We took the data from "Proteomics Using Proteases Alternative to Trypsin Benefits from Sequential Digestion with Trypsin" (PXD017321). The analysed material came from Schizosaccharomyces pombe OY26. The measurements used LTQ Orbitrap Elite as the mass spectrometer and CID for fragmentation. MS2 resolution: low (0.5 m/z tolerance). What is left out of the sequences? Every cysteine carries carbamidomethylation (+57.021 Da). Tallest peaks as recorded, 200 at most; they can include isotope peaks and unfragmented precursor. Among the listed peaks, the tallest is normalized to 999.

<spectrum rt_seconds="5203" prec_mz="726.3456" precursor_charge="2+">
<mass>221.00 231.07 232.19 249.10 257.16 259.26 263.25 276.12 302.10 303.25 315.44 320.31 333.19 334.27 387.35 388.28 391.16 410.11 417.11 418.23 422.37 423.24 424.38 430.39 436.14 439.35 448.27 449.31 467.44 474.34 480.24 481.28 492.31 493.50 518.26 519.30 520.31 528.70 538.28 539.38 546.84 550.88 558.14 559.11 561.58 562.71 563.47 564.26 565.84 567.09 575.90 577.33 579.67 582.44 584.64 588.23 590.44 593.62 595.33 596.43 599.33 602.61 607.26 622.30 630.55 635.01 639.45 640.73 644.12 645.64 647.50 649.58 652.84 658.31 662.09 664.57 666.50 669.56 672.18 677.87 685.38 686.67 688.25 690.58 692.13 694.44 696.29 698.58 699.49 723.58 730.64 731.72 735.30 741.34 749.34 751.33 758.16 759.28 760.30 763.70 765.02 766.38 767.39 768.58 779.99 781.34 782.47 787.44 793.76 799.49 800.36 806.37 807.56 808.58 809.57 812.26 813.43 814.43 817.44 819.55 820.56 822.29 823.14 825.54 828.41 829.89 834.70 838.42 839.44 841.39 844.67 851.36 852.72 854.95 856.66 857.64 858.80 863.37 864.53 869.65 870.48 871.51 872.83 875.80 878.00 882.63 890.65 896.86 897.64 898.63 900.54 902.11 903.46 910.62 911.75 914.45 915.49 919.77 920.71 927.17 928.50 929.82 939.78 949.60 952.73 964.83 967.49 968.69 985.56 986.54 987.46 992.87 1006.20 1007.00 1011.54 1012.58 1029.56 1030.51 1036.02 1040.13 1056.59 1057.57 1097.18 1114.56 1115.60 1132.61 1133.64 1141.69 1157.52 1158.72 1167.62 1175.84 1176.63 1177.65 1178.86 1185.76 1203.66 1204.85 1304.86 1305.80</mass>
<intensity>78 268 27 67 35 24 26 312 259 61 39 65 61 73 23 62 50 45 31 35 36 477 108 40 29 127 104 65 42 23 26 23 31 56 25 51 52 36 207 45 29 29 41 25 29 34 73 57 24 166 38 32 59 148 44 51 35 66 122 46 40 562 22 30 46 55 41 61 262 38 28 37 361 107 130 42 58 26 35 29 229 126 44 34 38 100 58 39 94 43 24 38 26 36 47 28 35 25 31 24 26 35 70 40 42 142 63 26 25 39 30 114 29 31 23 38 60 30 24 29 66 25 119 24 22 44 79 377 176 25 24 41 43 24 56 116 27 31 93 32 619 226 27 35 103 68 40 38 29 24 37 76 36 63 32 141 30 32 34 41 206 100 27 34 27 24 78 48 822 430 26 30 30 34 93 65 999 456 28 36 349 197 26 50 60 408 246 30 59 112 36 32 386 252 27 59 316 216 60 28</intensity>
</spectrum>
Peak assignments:
| m/z | ion |
|---|---|
| 1029.56 | b9+ |
| 985.56 | y8+ |
| 870.48 | y7+ |
| 602.61 | y10++ |
| 423.24 | y3+ |
| 1030.51 | b9+ isotope |
| 986.54 | y8+ isotope |
| 1132.61 | y9+ |
| 1176.63 | b10+ |
| 652.84 | y11++ or b11++ |
| 1203.66 | y10+ |
| 276.12 | y2+ |
| 231.07 | b2-H2O+ |
| 302.10 | b3-H2O+ |
| 1177.65 | b10+ isotope |
| 1133.64 | y9+ isotope |
| 685.38 | y5+ |
| 871.51 | y7+ isotope |
| 1204.85 | y10+ isotope |
| 538.28 | y4+ |
| 567.09 | y9++ |
| 582.44 | b5+ |
| 914.45 | b8+ |
| 439.35 | a4+ |
| 424.38 | y3+ isotope |
| 1011.54 | b9-H2O+ |
| 967.49 | y8-H2O+ |
| 767.39 | b7+ |
| 249.10 | b2+ |
| 320.31 | b3+ |
| 813.43 | y6+ |
| 520.31 | y4-H2O+ |
| 1114.56 | y9-H2O+ |
| 539.38 | y4+ isotope |
| 768.58 | b7+ isotope |
| 814.43 | y6+ isotope |
| 915.49 | b8+ isotope |
Possible sequences: {"FTAFDGKFDFKE": "almost certain, 99%"}
Chemical formula: C70H94N14O20; Theoretical neutral mass: 1450.6769 Da; Error: -0.2 ppm; Protein's organism: Schizosaccharomyces pombe; Measured neutral mass: 1450.677 Da; Residues whose order the peaks leave open: F1-T2, K11-E12